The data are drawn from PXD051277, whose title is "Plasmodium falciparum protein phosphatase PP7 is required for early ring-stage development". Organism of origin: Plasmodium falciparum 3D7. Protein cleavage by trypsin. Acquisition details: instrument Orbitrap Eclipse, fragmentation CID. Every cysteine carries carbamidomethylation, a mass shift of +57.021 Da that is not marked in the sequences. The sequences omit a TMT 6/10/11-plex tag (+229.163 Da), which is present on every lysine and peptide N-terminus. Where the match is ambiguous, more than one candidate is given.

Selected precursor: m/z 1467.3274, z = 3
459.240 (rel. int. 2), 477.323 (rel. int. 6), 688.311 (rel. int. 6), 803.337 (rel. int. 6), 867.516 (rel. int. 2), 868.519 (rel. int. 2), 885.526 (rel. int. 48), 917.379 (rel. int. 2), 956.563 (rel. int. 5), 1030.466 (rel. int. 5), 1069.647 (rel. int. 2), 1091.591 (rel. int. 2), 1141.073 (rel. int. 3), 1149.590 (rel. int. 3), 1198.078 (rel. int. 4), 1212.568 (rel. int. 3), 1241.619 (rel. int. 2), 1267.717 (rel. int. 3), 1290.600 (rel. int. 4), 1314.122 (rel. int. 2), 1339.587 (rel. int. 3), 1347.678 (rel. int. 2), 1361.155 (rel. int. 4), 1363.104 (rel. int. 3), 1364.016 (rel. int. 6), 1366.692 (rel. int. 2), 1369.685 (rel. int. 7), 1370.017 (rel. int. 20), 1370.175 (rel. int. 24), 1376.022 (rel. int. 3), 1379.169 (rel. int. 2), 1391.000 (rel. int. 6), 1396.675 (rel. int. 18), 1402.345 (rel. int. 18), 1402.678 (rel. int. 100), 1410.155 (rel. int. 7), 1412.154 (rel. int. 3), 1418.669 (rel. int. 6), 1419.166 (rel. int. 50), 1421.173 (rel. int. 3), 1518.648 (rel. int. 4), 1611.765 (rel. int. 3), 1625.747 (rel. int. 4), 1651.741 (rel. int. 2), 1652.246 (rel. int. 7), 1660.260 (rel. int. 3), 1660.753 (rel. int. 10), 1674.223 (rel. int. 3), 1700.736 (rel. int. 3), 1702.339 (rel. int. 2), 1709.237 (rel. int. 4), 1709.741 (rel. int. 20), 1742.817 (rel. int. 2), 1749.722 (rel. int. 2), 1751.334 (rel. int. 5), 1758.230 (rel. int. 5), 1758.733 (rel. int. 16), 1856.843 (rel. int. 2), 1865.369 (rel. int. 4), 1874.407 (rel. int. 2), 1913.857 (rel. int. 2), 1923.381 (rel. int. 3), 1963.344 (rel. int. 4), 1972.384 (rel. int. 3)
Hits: {"NDNDDNIS(ph)LEELQKIDS(ph)DENDES(ph)LAPPVDTK": "80%"}
Observed mass: 4398.960 Da
Explained peaks: 477.323 = y2, 885.526 = y6, 956.563 = y7, 1069.647 = y8, 1856.843 = y27²⁺, 459.240 = b2, 688.311 = b4, 803.337 = b5, 917.379 = b6, 1030.466 = b7, 1198.078 = b16²⁺, 1758.230 = b25²⁺, 867.516 = y6-H2O, 1267.717 = y10-H3PO4, 1347.678 = y10-H2O, 1865.369 = y28-H3PO4²⁺, 1212.568 = b9-H3PO4, 1709.237 = b25-H3PO4²⁺, 1749.722 = b25-NH3²⁺, 868.519 = y6-H2O+i, 1758.733 = b25²⁺+i